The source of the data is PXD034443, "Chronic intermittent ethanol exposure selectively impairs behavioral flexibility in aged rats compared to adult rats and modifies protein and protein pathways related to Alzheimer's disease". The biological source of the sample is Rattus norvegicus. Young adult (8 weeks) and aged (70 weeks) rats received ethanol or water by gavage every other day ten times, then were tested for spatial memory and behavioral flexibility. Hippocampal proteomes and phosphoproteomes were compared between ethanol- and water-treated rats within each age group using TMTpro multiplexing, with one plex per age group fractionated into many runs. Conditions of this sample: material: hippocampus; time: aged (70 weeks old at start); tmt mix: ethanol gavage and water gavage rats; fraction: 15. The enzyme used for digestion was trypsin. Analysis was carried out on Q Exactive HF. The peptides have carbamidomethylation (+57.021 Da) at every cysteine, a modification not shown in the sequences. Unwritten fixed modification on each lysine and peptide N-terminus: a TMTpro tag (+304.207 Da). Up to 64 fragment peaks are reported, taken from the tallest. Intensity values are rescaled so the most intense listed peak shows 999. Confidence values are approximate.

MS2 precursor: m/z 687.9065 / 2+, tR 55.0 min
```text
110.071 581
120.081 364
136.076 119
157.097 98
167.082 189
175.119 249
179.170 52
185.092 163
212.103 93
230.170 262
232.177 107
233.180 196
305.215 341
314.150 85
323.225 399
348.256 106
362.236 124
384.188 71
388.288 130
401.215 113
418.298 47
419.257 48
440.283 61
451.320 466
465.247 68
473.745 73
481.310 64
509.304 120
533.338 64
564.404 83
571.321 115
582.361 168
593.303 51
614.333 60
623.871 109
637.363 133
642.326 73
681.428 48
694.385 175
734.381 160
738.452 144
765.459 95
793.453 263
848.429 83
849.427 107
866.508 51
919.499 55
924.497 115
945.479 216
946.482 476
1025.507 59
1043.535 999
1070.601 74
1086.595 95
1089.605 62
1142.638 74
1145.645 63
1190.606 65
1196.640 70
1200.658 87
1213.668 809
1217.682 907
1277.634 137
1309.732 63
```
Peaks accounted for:
ion	m/z
y1 +K	451.32
y2 +M	582.36
y3 +V	681.43
y4 +G	738.45
y5 +Q	866.51
b1 +G	362.24
b2 +F	509.30
b3 +Q	637.36
b4 +G	694.39
b5 +V	793.45
b6 +M	924.50
a2	481.31
a5	765.46
Imm-F	120.08
whole tag	305.22
Proposed peptide: GFQGVMK [very strong, 99%]
Modified residues: only the fixed ones; Precursor error: -0.1 ppm; Matched intensity: 24%; Bond coverage: 6 of 6; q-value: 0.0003; Residues the ladder does not order: none